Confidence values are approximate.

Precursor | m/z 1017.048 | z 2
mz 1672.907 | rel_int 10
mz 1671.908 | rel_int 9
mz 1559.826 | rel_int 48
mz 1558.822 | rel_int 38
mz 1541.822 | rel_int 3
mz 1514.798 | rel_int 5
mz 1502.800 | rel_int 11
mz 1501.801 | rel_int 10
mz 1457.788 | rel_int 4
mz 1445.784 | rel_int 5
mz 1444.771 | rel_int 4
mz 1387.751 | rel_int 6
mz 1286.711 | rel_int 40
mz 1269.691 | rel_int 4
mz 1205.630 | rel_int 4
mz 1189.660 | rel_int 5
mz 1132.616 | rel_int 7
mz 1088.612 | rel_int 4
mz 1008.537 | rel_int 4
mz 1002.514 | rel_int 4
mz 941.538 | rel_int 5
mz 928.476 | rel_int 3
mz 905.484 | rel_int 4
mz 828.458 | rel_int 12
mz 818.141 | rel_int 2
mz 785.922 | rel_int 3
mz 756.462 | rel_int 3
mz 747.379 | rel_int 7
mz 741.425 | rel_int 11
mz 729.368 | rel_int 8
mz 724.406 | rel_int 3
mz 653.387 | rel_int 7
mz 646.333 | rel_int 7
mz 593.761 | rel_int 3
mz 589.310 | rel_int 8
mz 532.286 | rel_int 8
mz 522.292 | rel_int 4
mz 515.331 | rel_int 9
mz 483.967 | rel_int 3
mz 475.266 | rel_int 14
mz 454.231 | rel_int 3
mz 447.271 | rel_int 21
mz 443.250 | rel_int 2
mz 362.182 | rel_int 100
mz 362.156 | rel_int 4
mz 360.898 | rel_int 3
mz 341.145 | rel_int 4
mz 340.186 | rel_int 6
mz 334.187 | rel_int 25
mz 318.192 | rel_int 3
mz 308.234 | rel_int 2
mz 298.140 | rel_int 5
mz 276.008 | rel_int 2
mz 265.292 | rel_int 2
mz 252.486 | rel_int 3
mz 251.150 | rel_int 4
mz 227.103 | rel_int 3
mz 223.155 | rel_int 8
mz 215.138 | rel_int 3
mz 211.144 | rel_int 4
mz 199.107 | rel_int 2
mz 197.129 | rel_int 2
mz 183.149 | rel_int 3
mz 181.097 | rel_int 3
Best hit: [Glu->pyro-Glu]-ELHIGGGTPTFLSPENLIR
Reliability: 75%
Runners-up: none close
Explained peaks: 515.331: y4, 741.425: y6, 828.458: y7, 941.538: y8, 1088.612: y9, 1189.660: y10, 1286.711: y11, 1387.751: y12, 1444.771: y13, 1501.801: y14, 1558.822: y15, 1671.908: y16, 362.182: b3, 475.266: b4, 532.286: b5, 589.310: b6, 646.333: b7, 747.379: b8, 1205.630: b12, 1269.691: y11-NH3, 729.368: b8-H2O, 197.129: a2, 334.187: a3, 447.271: a4, 1008.537: precursor-NH3++, 181.097: internal-TP-H2O, 199.107: internal-TP, 223.155: internal-LH-CO, 227.103: internal-PE, 251.150: internal-LH, 341.145: internal-PEN, 454.231: internal-PENL, 1445.784: y13 iso1, 1502.800: y14 iso1, 1559.826: y15 iso1, 1672.907: y16 iso1

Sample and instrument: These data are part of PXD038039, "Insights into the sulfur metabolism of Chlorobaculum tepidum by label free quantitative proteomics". In terms of species, the sample is from Chlorobaculum tepidum TLS. Protease used: trypsin. Fragmented by HCD.